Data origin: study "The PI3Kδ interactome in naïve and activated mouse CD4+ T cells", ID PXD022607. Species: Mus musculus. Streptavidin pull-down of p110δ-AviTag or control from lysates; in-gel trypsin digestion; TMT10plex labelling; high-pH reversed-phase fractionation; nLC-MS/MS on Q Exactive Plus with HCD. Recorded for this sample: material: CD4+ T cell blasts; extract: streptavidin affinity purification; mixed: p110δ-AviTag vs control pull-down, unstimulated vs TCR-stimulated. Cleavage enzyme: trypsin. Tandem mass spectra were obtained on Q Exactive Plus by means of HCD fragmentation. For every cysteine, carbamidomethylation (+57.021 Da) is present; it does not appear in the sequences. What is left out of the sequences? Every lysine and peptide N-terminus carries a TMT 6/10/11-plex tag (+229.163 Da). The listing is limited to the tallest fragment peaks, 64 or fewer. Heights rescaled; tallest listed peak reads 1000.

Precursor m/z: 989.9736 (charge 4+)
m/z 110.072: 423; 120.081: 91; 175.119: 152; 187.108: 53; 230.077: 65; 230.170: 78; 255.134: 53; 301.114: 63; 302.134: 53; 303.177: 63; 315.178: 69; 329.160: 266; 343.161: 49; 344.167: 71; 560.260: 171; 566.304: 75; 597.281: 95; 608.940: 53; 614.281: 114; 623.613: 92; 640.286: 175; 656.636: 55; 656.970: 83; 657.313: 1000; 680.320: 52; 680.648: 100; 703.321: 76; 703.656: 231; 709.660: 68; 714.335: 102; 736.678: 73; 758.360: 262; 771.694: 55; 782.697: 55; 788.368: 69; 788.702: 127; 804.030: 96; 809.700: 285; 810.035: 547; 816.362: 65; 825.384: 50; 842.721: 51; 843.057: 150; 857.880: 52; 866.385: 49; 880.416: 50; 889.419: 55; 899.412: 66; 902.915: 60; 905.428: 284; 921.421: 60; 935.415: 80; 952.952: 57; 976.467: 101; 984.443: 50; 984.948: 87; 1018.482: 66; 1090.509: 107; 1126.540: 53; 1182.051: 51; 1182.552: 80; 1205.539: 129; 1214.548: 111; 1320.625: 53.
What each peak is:
y1 +R: 175.119
y2 +Q: 303.177
y4 +PC: 560.260
y5 +P: 657.313
y5++: 329.160
y6 +T: 758.360
y7 +F: 905.428
y8 +A: 976.467
y9 +N: 1090.509
y10 +D: 1205.539
b6: 899.412
b8 +LN: 1126.540
b13++: 866.385
b14+++ +H: 623.613
b15++ +V: 984.443
b15+++: 656.636
b16+++ +A: 680.320
b20+++: 809.700
b21+++ +V: 842.721
b22+++ +L: 880.416
y5-NH3: 640.286
b13-NH3++: 857.880
int(SV): 187.108
int(DN): 230.077
int(DNA): 301.114
int(VSD): 302.134
int(LDN): 343.161
imm(H): 110.072
imm(F): 120.081
whole tag: 230.170
b15+++ iso1: 656.970
b16+++ iso1: 680.648
b20+++ iso1: 810.035
b21+++ iso1: 843.057
b15++ iso1: 984.948
ID: M[+31.9898]SFASNLNHYGM[+15.9949]THVASVSDVLLDNAFTPPCQR (prob. 0.80)